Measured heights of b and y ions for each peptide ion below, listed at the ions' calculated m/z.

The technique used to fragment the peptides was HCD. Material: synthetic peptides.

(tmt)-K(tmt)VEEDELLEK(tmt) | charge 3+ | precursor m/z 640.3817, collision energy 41
* 294.218	13 b1²⁺
* 343.752	6 b2²⁺
* 376.276	36 y1
* 408.273	20 b3²⁺
* 472.794	11 b4²⁺
* 505.318	38 y2
* 530.308	100 b5²⁺
* 587.428	10 b1
* 594.829	69 b6²⁺
* 618.402	33 y3
* 651.371	23 b7²⁺
* 686.497	4 b2
* 707.913	4 b8²⁺
* 731.486	13 y4
* 772.435	3 b9²⁺
* 815.539	5 b3
* 860.529	10 y5
* 944.582	3 b4
* 975.556	5 y6
* 1059.609	17 b5
* 1104.599	4 y7
* 1188.651	14 b6
* 1233.641	3 y8
* 1301.735	6 b7
* 1332.710	4 y9
* 1414.819	2 b8
* 1543.862	1 b9

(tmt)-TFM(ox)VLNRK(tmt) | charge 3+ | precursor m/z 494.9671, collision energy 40
* 266.692	8 y2²⁺
* 323.714	8 y3²⁺
* 331.218	61 b1
* 376.276	89 y1
* 380.256	8 y4²⁺
* 429.790	26 y5²⁺
* 478.286	100 b2
* 625.322	35 b3
* 646.420	8 y3
* 724.390	13 b4
* 759.504	8 y4
* 837.474	2 b5
* 858.572	5 y5

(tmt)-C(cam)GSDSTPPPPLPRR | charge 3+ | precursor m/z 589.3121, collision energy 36
* 175.119	64 y1
* 214.640	3 y3²⁺
* 319.708	7 y5²⁺
* 331.220	5 y2
* 368.235	46 y6²⁺
* 390.201	7 b1
* 416.761	63 y7²⁺
* 428.273	7 y3
* 447.222	8 b2
* 465.288	69 y8²⁺
* 515.811	2 y9²⁺
* 534.254	10 b3
* 559.327	10 y10²⁺
* 638.410	36 y5
* 649.281	63 b4
* 688.868	3 y13²⁺
* 735.462	71 y6
* 736.313	42 b5
* 796.409	7 b13²⁺
* 832.515	56 y7
* 837.361	100 b6
* 929.568	17 y8

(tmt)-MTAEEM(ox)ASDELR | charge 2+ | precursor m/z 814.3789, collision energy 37
* 175.119	100 y1
* 288.203	94 y2
* 361.211	50 b1
* 417.246	73 y3
* 462.258	40 b2
* 532.273	15 y4
* 533.295	41 b3
* 619.305	9 y5
* 662.338	66 b4
* 690.342	20 y6
* 791.381	44 b5

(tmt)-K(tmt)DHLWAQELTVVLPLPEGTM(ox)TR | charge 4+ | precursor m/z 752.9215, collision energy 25
* 404.187	22 y7²⁺
* 509.255	22 y9²⁺
* 527.305	7 b9³⁺
* 560.987	22 b10³⁺
* 565.797	7 y10²⁺
* 594.010	15 b11³⁺
* 627.033	22 b12³⁺
* 664.728	4 b13³⁺
* 697.079	4 b14³⁺
* 733.911	4 b8²⁺
* 790.453	11 b9²⁺
* 807.367	44 y7
* 840.977	19 b10²⁺
* 890.512	41 b11²⁺
* 920.451	4 y8
* 940.046	56 b12²⁺
* 996.588	30 b13²⁺
* 1017.503	100 y9
* 1130.587	7 y10
* 1229.656	4 y11

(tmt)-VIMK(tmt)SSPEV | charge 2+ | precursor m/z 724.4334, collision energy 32
* 247.129	1 y2
* 329.239	57 b1
* 344.182	29 y3
* 431.214	5 y4
* 442.323	27 b2
* 465.814	27 b4²⁺
* 509.330	28 b5²⁺
* 552.846	100 b6²⁺
* 573.363	12 b3
* 601.373	2 b7²⁺
* 665.894	83 b8²⁺
* 875.504	11 y6
* 930.621	3 b4
* 1006.544	13 y7
* 1017.653	3 b5
* 1104.685	9 b6
* 1119.628	23 y8

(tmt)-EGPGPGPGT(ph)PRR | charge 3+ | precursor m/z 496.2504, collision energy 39
* 175.119	38 y1
* 214.640	59 y3²⁺
* 331.220	7 y2
* 359.213	20 b1
* 382.184	3 y6²⁺
* 416.234	41 b2
* 428.273	7 y3
* 513.287	5 b3
* 570.308	100 b4
* 724.383	27 b6
* 763.361	4 y6